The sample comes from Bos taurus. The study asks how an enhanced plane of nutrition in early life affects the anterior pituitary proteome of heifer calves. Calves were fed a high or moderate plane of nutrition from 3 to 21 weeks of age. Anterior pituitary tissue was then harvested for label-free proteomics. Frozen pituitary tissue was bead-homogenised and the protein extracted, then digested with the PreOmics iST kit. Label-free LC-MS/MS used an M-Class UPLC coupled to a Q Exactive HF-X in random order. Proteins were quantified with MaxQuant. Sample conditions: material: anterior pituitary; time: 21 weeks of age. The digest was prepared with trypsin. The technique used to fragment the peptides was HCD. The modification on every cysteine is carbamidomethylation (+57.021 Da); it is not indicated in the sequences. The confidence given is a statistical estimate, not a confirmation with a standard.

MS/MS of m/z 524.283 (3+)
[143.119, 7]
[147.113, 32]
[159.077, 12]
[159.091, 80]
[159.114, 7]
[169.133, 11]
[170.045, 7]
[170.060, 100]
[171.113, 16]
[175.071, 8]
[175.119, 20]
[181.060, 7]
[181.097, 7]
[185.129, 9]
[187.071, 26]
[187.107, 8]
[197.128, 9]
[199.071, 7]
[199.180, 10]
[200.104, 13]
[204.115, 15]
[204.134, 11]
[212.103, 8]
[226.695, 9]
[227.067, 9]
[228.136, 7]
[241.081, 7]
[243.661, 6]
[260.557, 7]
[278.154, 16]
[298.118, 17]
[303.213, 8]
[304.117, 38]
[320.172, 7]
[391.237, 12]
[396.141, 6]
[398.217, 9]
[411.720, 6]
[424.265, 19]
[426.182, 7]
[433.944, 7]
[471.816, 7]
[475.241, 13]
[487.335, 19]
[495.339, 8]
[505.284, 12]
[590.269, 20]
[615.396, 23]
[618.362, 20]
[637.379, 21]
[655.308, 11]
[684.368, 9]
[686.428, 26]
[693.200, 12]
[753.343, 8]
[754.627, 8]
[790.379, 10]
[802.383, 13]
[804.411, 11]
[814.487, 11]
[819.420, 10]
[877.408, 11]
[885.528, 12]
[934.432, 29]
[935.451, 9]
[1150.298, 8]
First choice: WQEELAQAQALRK
Conf.: 99%
Formula: C69H111N21O21 | Monoisotopic mass: 1569.8263 Da | Cleavages seen: 7 of 12 | From protein: F-box/WD repeat-containing protein 8 (FBXW8, E1BGE6) | Protein positions: 13-25 | Order not fixed by the main ion series: W1-L5, A10-L11
Peak identities:
159.091	W immonium
147.113	y1+
686.428	y6+
615.396	y5+
487.335	y4+
298.118	b2-NH3+
885.528	y8+
814.487	y7+
684.368	y12-NH3++
303.213	y2+
426.182	b3-H2O+